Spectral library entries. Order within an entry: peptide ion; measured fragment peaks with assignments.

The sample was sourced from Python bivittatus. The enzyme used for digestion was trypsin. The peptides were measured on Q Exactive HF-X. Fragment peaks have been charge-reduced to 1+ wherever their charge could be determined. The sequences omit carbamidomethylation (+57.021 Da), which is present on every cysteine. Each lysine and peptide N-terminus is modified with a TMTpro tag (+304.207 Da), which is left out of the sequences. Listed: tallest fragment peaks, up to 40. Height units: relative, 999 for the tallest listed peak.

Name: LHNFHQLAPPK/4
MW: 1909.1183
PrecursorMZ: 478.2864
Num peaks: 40
110.072 490 immonium H
155.093 32
230.170 34
233.180 24
257.140 29
265.155 24
266.125 50 internal-HQ
305.214 75 intact tag
388.288 48
390.304 22 a1
418.298 104 b1
451.320 376 y1
527.362 26 a2
547.370 24
548.373 999 y2
555.357 113 b2
564.404 30
645.425 455 y3
669.400 298 b3
788.474 140 a4
816.469 399 b4
908.504 74
925.532 494 a5
953.527 497 b5
970.554 443
976.567 27
980.584 22
1053.590 208 a6
1064.559 31 b6-NH3
1064.717 30
1081.586 963 b6
1136.702 215
1149.648 56
1166.674 111 a7
1176.649 26 b7-H2O
1194.670 173 b7
1265.706 62 b8
1415.899 35
1443.893 67
1556.978 32
Confidence: very strong

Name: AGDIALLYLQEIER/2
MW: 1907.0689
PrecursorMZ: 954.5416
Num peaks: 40
110.072 80
120.081 33
136.076 28 immonium Y
175.119 105 y1
230.170 60
233.180 25
305.214 51 intact tag
323.225 40
348.256 26 a1
376.251 58 b1
417.246 32 y3
423.255 23
451.320 79
548.300 134 b3
604.363 19
661.386 24 b4
732.421 82 b5
787.433 23 y6
845.505 89 b6
855.465 23
950.495 56 y7
958.589 85 b7
1063.580 43 y8
1083.576 45
1121.653 37 b8
1176.661 46 y9
1247.699 74 y10
1360.785 225 y11
1475.807 22 y12
1532.831 91 y13
1603.865 31
1675.907 26
1678.917 36
1729.916 36
1733.930 87
1746.938 386
1751.956 743
1779.946 34
1890.060 24
1908.075 999 parent
Confidence: very strong

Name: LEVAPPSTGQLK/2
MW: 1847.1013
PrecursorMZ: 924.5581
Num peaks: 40
230.170 75
233.180 32
305.214 71 intact tag
390.304 67 a1
418.299 177 b1
451.320 171 y1
519.346 39 a2
547.341 320 b2
564.404 84 y2
568.273 32 internal-PPSTGQ
618.415 64 a3
646.410 385 b3
653.362 30
681.357 48
689.452 45 a4
692.462 23 y3
717.447 615 b4
749.484 85 y4
814.500 33 b5
850.532 54 y5
902.506 27
937.564 68 y6
970.532 24
971.533 57
974.544 22
975.546 24
976.550 66
1034.617 163 y7
1113.659 29 y8-H2O
1114.647 29 y8-NH3
1131.669 999 y8
1202.707 149 y9
1284.712 22 b10
1301.775 35 y10
1430.818 38 y11
1543.904 21
1686.971 139
1691.987 247
1830.098 27
1848.108 455 parent
Confidence: very strong